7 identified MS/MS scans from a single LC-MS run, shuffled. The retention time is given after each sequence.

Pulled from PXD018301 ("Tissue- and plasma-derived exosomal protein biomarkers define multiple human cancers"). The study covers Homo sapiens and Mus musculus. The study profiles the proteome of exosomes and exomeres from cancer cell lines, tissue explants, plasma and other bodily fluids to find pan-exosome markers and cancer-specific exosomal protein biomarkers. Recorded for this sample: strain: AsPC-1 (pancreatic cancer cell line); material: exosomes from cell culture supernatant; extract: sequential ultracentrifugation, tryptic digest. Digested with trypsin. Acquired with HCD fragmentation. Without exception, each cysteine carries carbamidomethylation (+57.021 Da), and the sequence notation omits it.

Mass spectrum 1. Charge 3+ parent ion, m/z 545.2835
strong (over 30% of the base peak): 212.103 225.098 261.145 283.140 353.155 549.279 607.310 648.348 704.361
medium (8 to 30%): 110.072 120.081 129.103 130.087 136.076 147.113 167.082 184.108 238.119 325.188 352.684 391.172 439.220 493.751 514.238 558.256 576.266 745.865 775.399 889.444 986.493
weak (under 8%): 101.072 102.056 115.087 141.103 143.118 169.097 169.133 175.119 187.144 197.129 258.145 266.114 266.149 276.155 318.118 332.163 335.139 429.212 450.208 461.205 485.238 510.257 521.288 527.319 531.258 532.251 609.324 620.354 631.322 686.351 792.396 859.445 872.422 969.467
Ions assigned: 147.113 y1+ +K; 276.155 y2+ +E; 439.220 y3+ +Y; 510.257 y4+ +A; 607.310 y5+ +P; 704.361 y6+ +P; 352.684 y6++; 775.399 y7+ +A; 889.444 y8+ +N; 986.493 y9+ +P; 493.751 y9++; 225.098 b2+ +SH; 353.155 b3+ +Q; 450.208 b4+ +P; 549.279 b5+ +V; 648.348 b6+ +V; 859.445 b8+ +PN; 129.103 y1-H2O+; 130.087 y1-NH3+; 258.145 y2-H2O+; 686.351 y6-H2O+; 872.422 y8-NH3+; 969.467 y9-NH3+; 485.238 y9-NH3++; 532.251 b5-NH3+; 631.322 b6-NH3+; 521.288 a5+; 620.354 a6+; 141.103 int. AP-CO; 169.097 int. AP; 169.133 int. PV-CO; 184.108 int. PN-CO; 197.129 int. PV; 212.103 int. PN; 266.149 int. APP; 283.140 int. PNA; 325.188 int. QPV; 332.163 int. PAY; 429.212 int. PPAY; 461.205 int. PAYE; 558.256 int. PPAYE; 101.072 imm(Q); 102.056 imm(E); 110.072 imm(H); 136.076 imm(Y)
Peptide: SHQPVVPNAPPAYEK - confident, 99%
RT: 29.2 min

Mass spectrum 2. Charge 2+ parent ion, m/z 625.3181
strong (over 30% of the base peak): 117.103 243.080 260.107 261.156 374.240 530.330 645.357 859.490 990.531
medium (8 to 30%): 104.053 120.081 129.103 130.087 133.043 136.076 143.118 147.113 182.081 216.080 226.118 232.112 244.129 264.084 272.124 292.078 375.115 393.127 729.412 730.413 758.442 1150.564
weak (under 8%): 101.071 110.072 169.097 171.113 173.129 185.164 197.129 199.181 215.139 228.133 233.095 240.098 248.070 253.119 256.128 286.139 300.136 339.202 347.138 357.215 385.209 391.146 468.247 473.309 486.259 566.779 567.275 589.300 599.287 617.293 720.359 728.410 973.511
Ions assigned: 147.113 y1+ +K; 261.156 y2+ +N; 374.240 y3+ +L; 473.309 y4+ +V; 530.330 y5+ +G; 645.357 y6+ +D; 758.442 y7+ +L; 859.490 y8+ +T; 990.531 y9+ +M; 1150.564 y10+ +C; 260.107 b2+ +VC; 391.146 b3+ +M; 129.103 y1-H2O+; 130.087 y1-NH3+; 244.129 y2-NH3+; 357.215 y3-NH3+; 973.511 y9-NH3+; 566.779 y10-H2O++; 567.275 y10-NH3++; 232.112 a2+; 197.129 int. TL-H2O; 215.139 int. TL; 228.133 int. LN; 233.095 int. MT; 264.084 int. CM-CO; 272.124 int. DGV; 286.139 int. LDG; 292.078 int. CM; 375.115 int. CMT-H2O; 385.209 int. LDGV; 393.127 int. CMT; 104.053 imm(M); 133.043 imm(C(cam))
Peptide: VCMTLDGVLNK - confident, 99%
RT: 46.9 min

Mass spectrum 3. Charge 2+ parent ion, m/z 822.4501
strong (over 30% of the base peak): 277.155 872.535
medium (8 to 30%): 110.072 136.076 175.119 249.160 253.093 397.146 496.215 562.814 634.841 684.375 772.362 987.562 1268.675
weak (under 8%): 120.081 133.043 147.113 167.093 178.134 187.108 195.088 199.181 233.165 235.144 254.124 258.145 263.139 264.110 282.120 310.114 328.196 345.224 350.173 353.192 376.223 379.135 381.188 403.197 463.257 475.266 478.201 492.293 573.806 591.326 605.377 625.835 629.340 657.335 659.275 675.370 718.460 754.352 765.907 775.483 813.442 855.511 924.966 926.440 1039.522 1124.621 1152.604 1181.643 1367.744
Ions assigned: 175.119 y1+ +R; 345.224 y3+ +GI; 492.293 y4+ +F; 605.377 y5+ +I; 718.460 y6+ +L; 775.483 y7+ +G; 872.535 y8+ +P; 987.562 y9+ +D; 1124.621 y10+ +H; 562.814 y10++; 1181.643 y11+ +G; 591.326 y11++; 1268.675 y12+ +S; 634.841 y12++; 1367.744 y13+ +V; 684.375 y13++; 765.907 y14++ +Y; 277.155 b2+ +LY; 376.223 b3+ +V; 463.257 b4+ +S; 657.335 b6+ +GH; 772.362 b7+ +D; 926.440 b9+ +PG; 1039.522 b10+ +L; 1152.604 b11+ +I; 328.196 y3-NH3+; 475.266 y4-NH3+; 855.511 y8-NH3+; 625.835 y12-H2O++; 675.370 y13-H2O++; 754.352 b7-H2O+; 249.160 a2+; 629.340 a6+; 813.442 parent-H2O++; 167.093 int. GH-CO; 187.108 int. VS; 195.088 int. GH; 235.144 int. YV-CO; 253.093 int. HD; 263.139 int. YV; 264.110 int. SGH-H2O; 282.120 int. SGH; 310.114 int. GHD; 350.173 int. YVS; 381.188 int. VSGH; 397.146 int. SGHD; 110.072 imm(H); 120.081 imm(F); 136.076 imm(Y)
Peptide: LYVSGHDPGLIFGIR - confident, 99%
RT: 56.4 min

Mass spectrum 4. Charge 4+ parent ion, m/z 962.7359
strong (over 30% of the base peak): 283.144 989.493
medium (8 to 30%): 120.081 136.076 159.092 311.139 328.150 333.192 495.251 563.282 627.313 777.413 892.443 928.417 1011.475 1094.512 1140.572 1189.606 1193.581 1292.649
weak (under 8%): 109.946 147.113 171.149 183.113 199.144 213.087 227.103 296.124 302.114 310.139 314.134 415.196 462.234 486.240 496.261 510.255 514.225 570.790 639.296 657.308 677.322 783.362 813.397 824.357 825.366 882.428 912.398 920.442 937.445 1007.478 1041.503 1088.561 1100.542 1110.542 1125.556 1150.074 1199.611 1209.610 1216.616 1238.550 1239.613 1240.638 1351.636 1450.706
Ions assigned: 147.113 y1+ +K; 333.192 y2+ +W; 462.234 y3+ +E; 563.282 y4+ +T; 777.413 y6+ +TI; 892.443 y7+ +D; 989.493 y8+ +P; 495.251 y8++; 1088.561 y9+ +V; 1189.606 y10+ +T; 1100.542 y20++; 1150.074 y21++ +V; 1199.611 y22++ +V; 311.139 b2+ +YF; 824.357 b6+; 937.445 b7+ +I; 1238.550 b9+ +WD; 1351.636 b10+ +L; 1450.706 b11+ +V; 486.240 y8-H2O++; 1240.638 y23-NH3++; 283.144 a2+; 171.149 int. VV-CO; 199.144 int. VV; 213.087 int. PD; 227.103 int. PE; 296.124 int. PDT-H2O; 302.114 int. WD; 310.139 int. PET-H2O; 314.134 int. PDT; 328.150 int. PET; 415.196 int. IWD; 627.313 int. PETWI; 657.308 int. PDTITE; 813.397 int. PETWIW; 120.081 imm(F); 136.076 imm(Y); 159.092 imm(W)
Peptide: YFPETWIWDLVVVSSSGVHEVEVTVPDTITEWK - confident, 99%
RT: 106.5 min

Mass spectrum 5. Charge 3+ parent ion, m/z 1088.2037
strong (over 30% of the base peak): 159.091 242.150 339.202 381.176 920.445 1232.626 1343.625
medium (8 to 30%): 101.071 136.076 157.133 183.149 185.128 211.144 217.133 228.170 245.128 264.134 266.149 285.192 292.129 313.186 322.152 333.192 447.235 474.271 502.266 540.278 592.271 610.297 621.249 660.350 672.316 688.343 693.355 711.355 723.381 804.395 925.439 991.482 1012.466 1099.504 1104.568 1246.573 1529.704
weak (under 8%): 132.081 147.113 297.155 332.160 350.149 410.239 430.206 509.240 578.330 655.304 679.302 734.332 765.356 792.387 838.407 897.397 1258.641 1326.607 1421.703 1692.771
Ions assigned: 147.113 y1+ +K; 333.192 y2+ +W; 447.235 y3+ +N; 610.297 y4+ +Y; 723.381 y5+ +L; 838.407 y6+ +D; 925.439 y7+ +S; 1012.466 y8+ +S; 1099.504 y9+ +S; 1246.573 y10+ +F; 1343.625 y11+ +P; 672.316 y11++; 1529.704 y12+ +W; 765.356 y12++; 1692.771 y13+ +Y; 185.128 b2+ +AI; 242.150 b3+ +G; 313.186 b4+ +A; 410.239 b5+ +P; 578.330 b7+ +PA; 693.355 b8+ +D; 991.482 b11+ +PNS; 1104.568 b12+ +L; 1232.626 b13+ +Q; 430.206 y3-NH3+; 1326.607 y11-NH3+; 157.133 a2+; 285.192 a4+; 183.149 int. PL-CO; 211.144 int. PL; 217.133 int. PF-CO; 245.128 int. PF; 264.134 int. QY-CO; 266.149 int. APP; 292.129 int. QY; 322.152 int. YW-CO; 332.160 int. PFS; 339.202 int. LQP; 350.149 int. YW; 381.176 int. PPAD; 502.266 int. PLQY; 540.278 int. PNSLQ; 592.271 int. PPADPN; 621.249 int. PFSSSD; 688.343 int. PLQYW; 101.071 imm(Q); 136.076 imm(Y); 159.091 imm(W)
Peptide: AIGAPPADPNSLQPLQYWPFSSSDLYNWK - confident, 99%
RT: 80.3 min

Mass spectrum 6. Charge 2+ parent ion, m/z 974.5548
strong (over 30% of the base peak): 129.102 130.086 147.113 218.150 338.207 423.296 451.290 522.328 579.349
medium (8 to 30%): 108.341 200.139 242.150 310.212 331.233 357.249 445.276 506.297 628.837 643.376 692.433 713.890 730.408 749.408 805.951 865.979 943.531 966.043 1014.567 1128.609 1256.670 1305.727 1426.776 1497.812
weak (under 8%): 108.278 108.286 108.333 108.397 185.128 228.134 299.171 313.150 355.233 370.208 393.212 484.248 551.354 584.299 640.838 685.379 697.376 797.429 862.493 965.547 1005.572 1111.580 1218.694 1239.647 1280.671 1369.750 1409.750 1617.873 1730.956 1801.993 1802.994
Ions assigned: 147.113 y1+ +K; 218.150 y2+ +A; 331.233 y3+ +L; 445.276 y4+ +N; 643.376 y6+ +PT; 730.408 y7+ +S; 943.531 y9+ +GR; 1014.567 y10+ +A; 1128.609 y11+ +N; 1256.670 y12+ +Q; 628.837 y12++; 1369.750 y13+ +L; 685.379 y13++; 1426.776 y14+ +G; 713.890 y14++; 1497.812 y15+ +A; 749.408 y15++; 805.951 y16++ +L; 862.493 y17++ +L; 338.207 b3+ +(-17.03)-QLL; 451.290 b4+ +L; 522.328 b5+ +A; 579.349 b6+ +G; 692.433 b7+ +L; 1005.572 b10+ +QNA; 1218.694 b12+ +GR; 1305.727 b13+ +S; 1617.873 b16+ +PTN; 1730.956 b17+ +L; 865.979 b17++; 1801.993 b18+ +A; 129.102 y1-H2O+; 130.086 y1-NH3+; 200.139 y2-H2O+; 1111.580 y11-NH3+; 1239.647 y12-NH3+; 1409.750 y14-NH3+; 310.212 a3+; 423.296 a4+; 551.354 a6+; 965.547 parent-H2O++; 966.043 parent-NH3++; 185.128 int. LA; 228.134 int. NL; 242.150 int. LQ; 299.171 int. GLQ; 313.150 int. PTN; 355.233 int. LLAG; 370.208 int. AGLQ; 1802.994 b18+ 13C
Peptide: (-17.03)-QLLLAGLQNAGRSPTNLAK - confident, 99%
RT: 60.6 min

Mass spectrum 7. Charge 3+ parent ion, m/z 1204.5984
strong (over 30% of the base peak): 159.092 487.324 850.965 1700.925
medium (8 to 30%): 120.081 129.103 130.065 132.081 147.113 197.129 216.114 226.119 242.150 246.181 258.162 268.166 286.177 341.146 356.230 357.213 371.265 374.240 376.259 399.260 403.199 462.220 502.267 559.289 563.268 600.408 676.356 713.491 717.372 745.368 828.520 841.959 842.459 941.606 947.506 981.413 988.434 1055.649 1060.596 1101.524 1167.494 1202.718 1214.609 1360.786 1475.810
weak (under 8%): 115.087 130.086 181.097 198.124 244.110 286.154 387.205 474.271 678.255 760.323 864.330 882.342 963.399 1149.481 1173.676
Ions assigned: 147.113 y1+ +K; 246.181 y2+ +V; 374.240 y3+ +Q; 487.324 y4+ +L; 600.408 y5+ +I; 713.491 y6+ +I; 828.520 y7+ +D; 941.606 y8+ +L; 1055.649 y9+ +N; 1202.718 y10+ +F; 1360.786 y12+ +GT; 1475.810 y13+ +D; 1700.925 y15+ +PQ; 850.965 y15++; 286.154 b2+ +WV; 387.205 b3+ +T; 981.413 b8+; 1167.494 b9+ +W; 129.103 y1-H2O+; 130.086 y1-NH3+; 356.230 y3-H2O+; 357.213 y3-NH3+; 841.959 y15-H2O++; 842.459 y15-NH3++; 963.399 b8-H2O+; 1149.481 b9-H2O+; 258.162 a2+; 198.124 int. PQ-CO; 216.114 int. GW-CO; 226.119 int. PQ; 242.150 int. LQ; 244.110 int. GW; 341.146 int. PQD; 403.199 int. PTFG; 502.267 int. PTFGV; 559.289 int. PTFGVG; 120.081 imm(F); 159.092 imm(W)
Peptide: WVTFCSAEWPTFGVGWPQDGTFNLDIILQVK - confident, 99%
RT: 114.8 min